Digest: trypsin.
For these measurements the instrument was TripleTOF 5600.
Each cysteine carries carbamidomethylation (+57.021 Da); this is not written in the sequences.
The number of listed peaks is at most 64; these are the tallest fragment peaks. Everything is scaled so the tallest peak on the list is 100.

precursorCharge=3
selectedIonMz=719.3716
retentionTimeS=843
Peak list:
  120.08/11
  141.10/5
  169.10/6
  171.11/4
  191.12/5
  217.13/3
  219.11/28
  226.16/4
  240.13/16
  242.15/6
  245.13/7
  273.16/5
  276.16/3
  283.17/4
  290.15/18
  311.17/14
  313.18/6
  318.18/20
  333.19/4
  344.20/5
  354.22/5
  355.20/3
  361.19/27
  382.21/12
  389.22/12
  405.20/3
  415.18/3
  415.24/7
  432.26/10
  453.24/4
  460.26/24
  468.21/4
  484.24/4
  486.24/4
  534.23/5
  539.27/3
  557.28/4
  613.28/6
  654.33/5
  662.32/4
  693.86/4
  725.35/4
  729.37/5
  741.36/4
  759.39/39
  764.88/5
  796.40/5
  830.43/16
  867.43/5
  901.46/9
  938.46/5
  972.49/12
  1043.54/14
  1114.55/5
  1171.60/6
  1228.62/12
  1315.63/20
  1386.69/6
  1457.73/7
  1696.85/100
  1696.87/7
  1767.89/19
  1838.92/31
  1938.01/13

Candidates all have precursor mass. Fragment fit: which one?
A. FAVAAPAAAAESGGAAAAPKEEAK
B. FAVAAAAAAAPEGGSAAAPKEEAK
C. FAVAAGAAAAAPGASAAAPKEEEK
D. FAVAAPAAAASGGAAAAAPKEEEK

Answer: D, FAVAAPAAAASGGAAAAAPKEEEK. Matched fragment ions of the b and y series: 16 for A, 8 for B, 16 for C and 25 for D.

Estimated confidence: 0.99
Fragment annotation:
y19: 1696.85
y6: 759.39
y21: 1838.92
b2: 219.11
b5: 460.26
b3: 318.18
y14: 1315.63
y20: 1767.89
internal AAP: 240.13
y7: 830.43
internal AAPA: 311.17
y10: 1043.54
y22: 1938.01
y13: 1228.62
y9: 972.49
b4: 389.22
internal PAAAA: 382.21
F immonium: 120.08
a5: 432.26
y8: 901.46
y16: 1457.73
internal AVA: 242.15
internal AP: 169.10
y12: 1171.60
y15: 1386.69
a2: 191.12
y4: 534.23
y16++: 729.37
y17++: 764.88
internal AP-CO: 141.10
internal PKEE: 484.24
internal AV: 171.11
internal PK: 226.16
y6-H2O: 741.36
y5: 662.32
y15++: 693.86
y2: 276.16
y3: 405.20